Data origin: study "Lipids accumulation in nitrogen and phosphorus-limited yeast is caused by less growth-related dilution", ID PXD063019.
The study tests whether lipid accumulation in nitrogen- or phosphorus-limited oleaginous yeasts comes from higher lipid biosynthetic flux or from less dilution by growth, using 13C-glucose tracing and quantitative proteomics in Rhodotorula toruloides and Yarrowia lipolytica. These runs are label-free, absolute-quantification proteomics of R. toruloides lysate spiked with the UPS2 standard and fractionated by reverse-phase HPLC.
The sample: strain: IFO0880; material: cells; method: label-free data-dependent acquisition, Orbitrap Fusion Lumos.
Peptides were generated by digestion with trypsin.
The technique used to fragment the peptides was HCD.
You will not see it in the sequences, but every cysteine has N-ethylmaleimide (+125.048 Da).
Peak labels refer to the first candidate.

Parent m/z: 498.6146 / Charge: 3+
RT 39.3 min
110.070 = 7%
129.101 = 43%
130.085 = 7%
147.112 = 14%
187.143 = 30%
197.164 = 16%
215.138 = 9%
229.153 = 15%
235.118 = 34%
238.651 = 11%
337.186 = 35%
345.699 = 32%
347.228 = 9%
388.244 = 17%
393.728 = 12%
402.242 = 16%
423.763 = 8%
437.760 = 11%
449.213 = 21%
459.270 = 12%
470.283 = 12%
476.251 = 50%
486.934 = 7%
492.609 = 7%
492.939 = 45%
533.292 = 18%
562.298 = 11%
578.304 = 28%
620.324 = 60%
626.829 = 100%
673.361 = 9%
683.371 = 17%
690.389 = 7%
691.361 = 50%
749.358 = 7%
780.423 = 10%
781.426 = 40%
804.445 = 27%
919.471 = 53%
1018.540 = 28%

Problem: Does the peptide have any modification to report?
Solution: No, there is none to report.

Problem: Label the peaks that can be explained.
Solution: {"110.070": "imm(H)", "129.101": "y1-18", "130.085": "y1-17", "147.112": "y1", "229.153": "y2-17", "235.118": "PH internal", "238.651": "b4^2+", "337.186": "b6-17^2+", "345.699": "b6^2+", "347.228": "y3", "393.728": "b7-17^2+", "402.242": "b7^2+", "437.760": "b8^2+", "449.213": "PHVD internal", "459.270": "b4-17", "492.609": "prec-18^3+", "492.939": "prec-17^3+", "533.292": "y5", "562.298": "PHVDL internal", "578.304": "y11^2+", "620.324": "y6", "626.829": "y12^2+", "673.361": "b6-17", "683.371": "y13^2+", "690.389": "b6", "691.361": "y7", "804.445": "y8", "919.471": "y9", "1018.540": "y10"}

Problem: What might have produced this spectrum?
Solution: KIPHVDLASGETVK
Confidence: 99%
Competing matches: none

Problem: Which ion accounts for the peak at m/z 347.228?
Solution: The ion y3 gives the peak at m/z 347.228; it corresponds to the last 3 residues (TVK), charge 1+.

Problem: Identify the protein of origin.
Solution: UDP-N-acetylglucosamine diphosphorylase (Rt10032_c02g0856, A0A511K911, Rhodotorula toruloides), residues 367 to 380 (other genes whose proteins hold it: 1).

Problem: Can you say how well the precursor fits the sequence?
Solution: Computed m/z 498.6156, giving -2.0 ppm error.